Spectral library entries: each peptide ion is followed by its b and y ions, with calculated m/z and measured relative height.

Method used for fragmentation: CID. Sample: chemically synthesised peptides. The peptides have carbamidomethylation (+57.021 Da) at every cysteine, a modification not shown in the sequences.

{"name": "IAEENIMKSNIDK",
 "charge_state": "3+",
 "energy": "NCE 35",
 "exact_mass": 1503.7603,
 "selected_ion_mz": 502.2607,
 "Mz": [147.11,185.13,245.14,262.14,288.65,314.17,352.70,375.22,418.22,443.21,465.24,474.76,489.27,508.76,531.78,557.26,565.78,576.30,596.31,622.32,660.83,670.34,679.83,696.35,704.39,801.38,929.48,1062.56],
 "intensity": [30,220,50,120,60,90,30,90,60,240,100,320,830,120,300,140,50,420,170,180,1000,40,130,980,50,20,10,30],
 "ann": ["y1","b2","y4 2+","y2","y5 2+","b3","y6 2+","y3","y7 2+","b4","b8 2+","y8 2+","y4","b9 2+","y9 2+","b5","b10 2+","y5","y10 2+","b11 2+","y11 2+","b6","b12 2+","y12 2+","y6","b7","b8","y9"]}

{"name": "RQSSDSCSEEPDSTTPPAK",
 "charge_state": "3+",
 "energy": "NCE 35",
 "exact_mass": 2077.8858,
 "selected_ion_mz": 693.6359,
 "Mz": [285.17,315.20,408.71,411.16,412.26,454.68,457.23,513.30,519.20,521.76,583.72,586.28,614.35,629.79,632.25,661.29,701.38,709.81,733.28,783.80,816.41,821.32,834.33,882.85,908.35,913.46,961.90,966.90,1037.40,1042.51,1166.44,1171.55],
 "intensity": [20,40,10,20,760,20,860,120,130,80,790,20,60,70,30,40,50,10,50,90,200,110,1000,40,40,900,120,160,120,120,370,20],
 "ann": ["b2","y3","y8 2+","b7 2+","y4","b8 2+","y9 2+","y5","b9 2+","y10 2+","b10 2+","y11 2+","y6","y12 2+","b11 2+","b6","y7","y13 2+","b13 2+","b14 2+","y8","b7","b15 2+","b16 2+","b8","y9","y18 2+","b18 2+","b9","y10","b10","y11"]}

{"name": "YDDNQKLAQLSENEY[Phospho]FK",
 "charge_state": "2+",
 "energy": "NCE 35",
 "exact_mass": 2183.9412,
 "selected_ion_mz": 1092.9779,
 "Mz": [394.12,508.17,537.21,538.75,555.23,595.30,619.26,636.23,654.78,666.25,703.33,711.32,760.35,764.32,775.37,780.30,824.88,839.40,877.41,896.42,909.34,946.39,948.44,953.93,996.37,1011.45,1019.93,1076.50,1109.46,1189.58,1237.51,1276.62,1308.55,1405.66,1421.63,1519.70,1549.73,1648.74,1891.77],
 "intensity": [20,40,220,60,30,10,140,190,20,120,40,20,10,170,70,380,30,30,440,470,90,130,410,800,1000,270,50,270,430,370,30,80,900,150,580,70,180,110,60],
 "ann": ["b3","b4","y3","b9 2+","y8 2+","b10 2+","y9 2+","b5","y10 2+","y4","b12 2+","y11 2+","b13 2+","b6","y12 2+","y5","b14 2+","y13 2+","b7","y14 2+","y6","b15 2+","b8","y15 2+","y7","y16 2+","b16 2+","b9","y8","b10","y9","b11","y10","b12","y11","b13","y12","b14","b15"]}

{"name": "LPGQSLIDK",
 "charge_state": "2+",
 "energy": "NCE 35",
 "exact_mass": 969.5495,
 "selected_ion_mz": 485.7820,
 "Mz": [147.11,211.14,262.14,375.22,396.22,429.24,575.34,596.34,703.40,709.42,760.42,824.45,857.47],
 "intensity": [10,30,30,10,10,1000,40,10,10,20,140,30,70],
 "ann": ["y1","b2","y2","y3","b4","y8 2+","y5","b6","y6","b7","y7","b8","y8"]}

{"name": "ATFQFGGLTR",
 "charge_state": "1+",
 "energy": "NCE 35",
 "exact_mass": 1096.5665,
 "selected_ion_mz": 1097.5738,
 "Mz": [320.16,389.25,446.27,448.22,503.29,595.29,650.36,652.31,709.33,778.42,822.41,923.46,925.49,1026.54],
 "intensity": [48,60,179,131,476,250,774,131,262,524,524,393,1000,310],
 "ann": ["b3","y3","y4","b4","y5","b5","y6","b6","b7","y7","b8","b9","y8","y9"]}

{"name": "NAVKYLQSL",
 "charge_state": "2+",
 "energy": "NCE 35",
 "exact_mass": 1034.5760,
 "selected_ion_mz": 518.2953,
 "Mz": [186.09,207.13,219.13,285.16,347.19,409.23,413.25,425.76,452.75,460.28,461.27,576.31,623.34,689.40,751.43,817.46,850.50,904.49,921.54],
 "intensity": [260,20,450,740,270,100,90,40,620,70,100,70,250,360,1000,880,930,100,20],
 "ann": ["b2","b4 2+","y2","b3","y3","b7 2+","b4","y7 2+","b8 2+","y4","y8 2+","b5","y5","b6","y6","b7","y7","b8","y8"]}

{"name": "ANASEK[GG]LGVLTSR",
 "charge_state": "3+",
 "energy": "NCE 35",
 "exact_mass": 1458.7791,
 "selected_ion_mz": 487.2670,
 "Mz": [175.12,186.09,238.65,257.12,262.15,288.18,316.69,344.16,358.17,363.20,373.23,414.71,443.22,473.20,476.28,492.76,494.30,549.30,558.82,575.35,599.82,602.34,632.37,637.86,643.34,694.88,715.34,745.46,828.42,885.44,984.51],
 "intensity": [20,100,100,80,130,70,50,30,20,780,60,110,140,110,1000,70,10,530,60,140,190,340,390,560,50,40,60,20,90,70,60],
 "ann": ["y1","b2","y4 2+","b3","y2","y5 2+","y6 2+","b4","b6 2+","y3","y7 2+","b7 2+","b8 2+","b5","y4","b9 2+","y8 2+","b10 2+","y9 2+","y5","b11 2+","y10 2+","y6","y11 2+","b12 2+","y12 2+","b6","y7","b7","b8","b9"]}

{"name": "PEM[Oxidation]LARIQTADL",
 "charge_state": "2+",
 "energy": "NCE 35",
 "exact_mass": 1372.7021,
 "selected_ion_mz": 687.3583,
 "Mz": [227.10,247.13,357.68,374.14,414.23,419.21,478.26,487.22,528.78,547.27,558.26,564.30,574.31,621.81,638.83,660.36,714.36,816.46,827.44,887.49,955.50,1000.58,1056.55,1127.59,1147.61],
 "intensity": [30,50,10,50,10,60,120,50,210,50,40,240,10,1000,50,50,100,70,130,80,280,60,40,50,80],
 "ann": ["b2","y2","b6 2+","b3","b7 2+","y4","b8 2+","b4","b9 2+","y5","b5","b10 2+","y10 2+","b11 2+","y11 2+","y6","b6","y7","b7","y8","b8","y9","b9","b10","y10"]}

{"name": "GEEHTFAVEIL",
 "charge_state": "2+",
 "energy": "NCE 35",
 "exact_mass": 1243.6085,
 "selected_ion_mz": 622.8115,
 "Mz": [245.19,374.23,473.30,500.72,544.33,557.26,594.30,701.29,772.33,871.39,1000.44,1113.52],
 "intensity": [70,130,20,200,30,1000,160,20,40,480,360,50],
 "ann": ["y2","y3","y4","b9 2+","y5","b10 2+","y10 2+","b6","b7","b8","b9","b10"]}

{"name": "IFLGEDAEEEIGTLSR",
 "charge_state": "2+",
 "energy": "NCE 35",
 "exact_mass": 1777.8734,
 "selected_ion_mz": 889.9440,
 "Mz": [261.16,262.15,374.24,375.24,431.27,476.28,517.26,533.30,560.31,646.39,674.82,675.33,703.33,746.37,759.87,775.43,833.40,875.41,904.47,1004.46,1033.52,1104.55,1133.50,1219.58,1246.58,1303.61,1348.62,1404.65,1405.64,1517.74,1518.73,1604.77],
 "intensity": [50,60,50,150,20,210,10,1000,110,450,10,110,40,130,590,330,90,170,470,160,450,370,300,470,480,150,140,80,550,70,210,30],
 "ann": ["b2","y2","b3","y3","b4","y4","y9 2+","y5","b5","y6","y12 2+","b6","y13 2+","b7","y14 2+","y7","y15 2+","b8","y8","b9","y9","y10","b10","y11","b11","b12","y12","b13","y13","b14","y14","b15"]}

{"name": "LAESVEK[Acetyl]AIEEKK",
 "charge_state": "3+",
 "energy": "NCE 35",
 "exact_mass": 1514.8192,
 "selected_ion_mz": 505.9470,
 "Mz": [185.13,275.21,314.17,444.26,558.32,601.83,666.36,701.87],
 "intensity": [70,20,10,10,30,160,1000,270],
 "ann": ["b2","y2","b3","y7 2+","y9 2+","y10 2+","y11 2+","y12 2+"]}

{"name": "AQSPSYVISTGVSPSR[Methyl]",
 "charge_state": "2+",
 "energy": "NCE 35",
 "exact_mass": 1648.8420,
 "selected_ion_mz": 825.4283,
 "Mz": [287.14,373.22,384.19,460.25,471.22,559.32,590.32,616.34,633.84,634.28,682.36,717.39,725.88,733.35,789.91,804.42,846.44,917.51,933.47,1016.57,1034.52,1091.54,1179.64,1190.61,1266.67,1277.64,1363.72,1450.75,1461.72],
 "intensity": [50,340,20,830,30,140,20,660,10,100,770,670,810,260,40,1000,310,790,90,540,140,60,100,470,50,170,470,200,40],
 "ann": ["b3","y3","b4","y4","b5","y5","y11 2+","y6","y12 2+","b6","y13 2+","y7","y14 2+","b7","y15 2+","y8","b8","y9","b9","y10","b10","b11","y11","b12","y12","b13","y13","y14","b15"]}